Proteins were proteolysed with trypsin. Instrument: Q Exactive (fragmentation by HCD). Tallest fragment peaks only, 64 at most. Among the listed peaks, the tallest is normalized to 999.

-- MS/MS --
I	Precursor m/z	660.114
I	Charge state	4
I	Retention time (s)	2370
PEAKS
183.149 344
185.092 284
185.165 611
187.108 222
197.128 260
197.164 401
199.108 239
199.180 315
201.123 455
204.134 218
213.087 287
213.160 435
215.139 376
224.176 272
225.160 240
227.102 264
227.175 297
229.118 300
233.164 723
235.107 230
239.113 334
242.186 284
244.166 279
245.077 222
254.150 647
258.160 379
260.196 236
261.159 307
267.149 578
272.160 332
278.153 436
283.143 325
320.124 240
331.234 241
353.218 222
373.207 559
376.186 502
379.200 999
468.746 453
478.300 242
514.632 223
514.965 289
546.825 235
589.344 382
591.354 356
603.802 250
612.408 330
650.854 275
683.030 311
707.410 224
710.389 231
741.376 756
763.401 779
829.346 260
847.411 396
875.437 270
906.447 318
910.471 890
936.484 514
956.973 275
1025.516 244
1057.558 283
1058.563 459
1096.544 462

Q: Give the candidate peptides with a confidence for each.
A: KLVATVITHELAHQWFGDLVTMK - 0.99

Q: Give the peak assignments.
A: 224.176: b2-18, 225.160: b2-17, 242.186: b2, 254.150: int(VAT-18), 272.160: int(VAT), 278.153: y2, 320.124: int(FGD), 379.200: y3, 514.632: b14(3+), 514.965: b14(3+) iso1, 546.825: b10(2+), 591.354: y5, 603.802: y10-18(2+), 612.408: b6, 683.030: b18(3+), 707.410: b13(2+), 763.401: y7, 906.447: y15(2+), 910.471: y8, 956.973: y16(2+), 1096.544: y9